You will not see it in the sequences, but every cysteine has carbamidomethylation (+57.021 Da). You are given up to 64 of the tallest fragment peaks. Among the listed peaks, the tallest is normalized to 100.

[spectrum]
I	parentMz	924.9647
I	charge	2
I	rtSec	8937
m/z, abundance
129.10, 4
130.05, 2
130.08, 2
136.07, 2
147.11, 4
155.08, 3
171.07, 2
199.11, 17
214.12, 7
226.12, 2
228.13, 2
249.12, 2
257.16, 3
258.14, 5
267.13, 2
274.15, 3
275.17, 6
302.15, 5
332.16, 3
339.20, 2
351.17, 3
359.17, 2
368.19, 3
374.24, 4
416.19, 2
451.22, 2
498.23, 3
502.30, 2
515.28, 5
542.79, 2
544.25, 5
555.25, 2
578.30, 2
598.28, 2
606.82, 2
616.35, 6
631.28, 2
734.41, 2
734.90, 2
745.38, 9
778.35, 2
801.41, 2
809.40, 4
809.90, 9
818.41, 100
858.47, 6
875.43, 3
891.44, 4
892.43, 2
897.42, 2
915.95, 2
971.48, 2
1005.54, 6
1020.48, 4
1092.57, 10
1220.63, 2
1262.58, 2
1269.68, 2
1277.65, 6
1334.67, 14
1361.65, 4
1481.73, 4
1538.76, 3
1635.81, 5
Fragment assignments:
b2 214.12
QV internal 228.13
y2-17 258.14
y2 275.17
PGF internal 302.15
b4-17 351.17
b4 368.19
y3 374.24
NPGF internal 416.19
b5-17 498.23
PGFGGQ internal 544.25
b6-17 555.25
y5 616.35
y6 745.38
y15-18^2 809.40
y15-17^2 809.90
y15^2 818.41
y7 858.47
y16^2 875.43
p-18^2 915.95
y8 1005.54
y9 1092.57
y10 1220.63
y11 1277.65
y12 1334.67
y13 1481.73
y14 1538.76
y15 1635.81
What it could be:
  VNPGFGGQSFIENQVQK	0.99
PTMs: none | Elemental formula: C82H125N23O26 | Theoretical neutral mass: 1847.9166 Da | Bonds covered: 14 of 16 | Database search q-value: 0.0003 | Order not fixed by the main ion series: N13-Q14, Q16-K17

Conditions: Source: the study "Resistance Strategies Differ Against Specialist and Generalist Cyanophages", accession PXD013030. Sample details: organism: Synechococcus; treatment: cyanophage infection. The enzyme used for digestion was trypsin. How were the spectra acquired? On Q Exactive, using HCD.